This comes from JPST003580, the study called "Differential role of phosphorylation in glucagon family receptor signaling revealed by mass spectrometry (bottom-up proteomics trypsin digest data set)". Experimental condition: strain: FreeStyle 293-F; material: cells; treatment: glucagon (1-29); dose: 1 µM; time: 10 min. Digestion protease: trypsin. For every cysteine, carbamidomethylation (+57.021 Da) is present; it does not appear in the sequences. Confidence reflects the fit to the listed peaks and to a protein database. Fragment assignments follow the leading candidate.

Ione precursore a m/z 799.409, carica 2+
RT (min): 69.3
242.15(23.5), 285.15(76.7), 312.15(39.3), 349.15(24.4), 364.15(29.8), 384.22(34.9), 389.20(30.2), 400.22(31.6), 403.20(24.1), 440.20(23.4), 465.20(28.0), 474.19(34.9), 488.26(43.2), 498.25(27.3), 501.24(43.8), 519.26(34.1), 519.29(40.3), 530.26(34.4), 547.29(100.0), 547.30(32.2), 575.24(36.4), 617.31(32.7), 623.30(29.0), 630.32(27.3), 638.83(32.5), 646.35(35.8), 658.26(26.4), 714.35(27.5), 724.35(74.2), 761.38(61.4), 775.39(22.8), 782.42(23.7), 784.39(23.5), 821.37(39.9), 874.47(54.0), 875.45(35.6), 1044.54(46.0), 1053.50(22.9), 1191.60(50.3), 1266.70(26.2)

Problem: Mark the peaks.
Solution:
242.15: y2-H2O
285.15: b3
389.20: y3
519.29: a5
530.26: b5-NH3
547.29: b5
623.30: y5
646.35: b6
724.35: y6
761.38: b7
874.47: b8
1044.54: b10-H2O
1191.60: b11-H2O

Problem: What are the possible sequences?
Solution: VGQYVVDLTSFEQL - 99%

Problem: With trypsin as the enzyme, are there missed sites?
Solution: No, none.